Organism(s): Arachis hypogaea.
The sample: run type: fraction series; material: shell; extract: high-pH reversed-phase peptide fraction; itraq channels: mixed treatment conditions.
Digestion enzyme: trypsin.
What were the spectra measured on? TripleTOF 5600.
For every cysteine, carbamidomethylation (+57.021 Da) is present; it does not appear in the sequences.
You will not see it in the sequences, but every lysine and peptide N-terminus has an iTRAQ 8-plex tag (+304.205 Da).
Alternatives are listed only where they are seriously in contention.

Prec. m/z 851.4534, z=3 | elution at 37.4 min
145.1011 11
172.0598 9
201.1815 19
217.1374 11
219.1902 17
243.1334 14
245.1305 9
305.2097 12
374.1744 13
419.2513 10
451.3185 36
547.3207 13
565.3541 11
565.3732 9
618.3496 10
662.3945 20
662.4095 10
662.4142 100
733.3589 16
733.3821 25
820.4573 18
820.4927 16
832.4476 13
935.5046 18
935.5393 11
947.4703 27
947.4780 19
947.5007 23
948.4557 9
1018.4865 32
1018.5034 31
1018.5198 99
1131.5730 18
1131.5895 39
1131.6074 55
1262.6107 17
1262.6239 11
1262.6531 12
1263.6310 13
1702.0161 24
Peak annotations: 451.3185 is y1; 565.3541 is y2; 662.4142 is y3; 820.4927 is y5; 935.5046 is y6; 419.2513 is b1; 547.3207 is b2; 618.3496 is b3; 733.3821 is b4; 832.4476 is b5; 947.4703 is b6; 1018.5034 is b7; 1131.5895 is b8; 1262.6239 is b9; 217.1374 is internal IM-CO; 243.1334 is internal LE; 245.1305 is internal IM; 374.1744 is internal MLE; 305.2097 is tag ion; 1263.6310 is b9 iso1
Peptide call: NQADVDAIMLEIDGTPNK, probability 99%
Mods: only the fixed ones | Chemical formula: C95[13C]14H182N28[15N]2O37S | Theoretical neutral mass: 2551.3413 Da | Matched intensity: 49% | Backbone bonds with an ion: 14 of 17 | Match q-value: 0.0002 | Residues the ladder does not order: L10-I12, G14-T15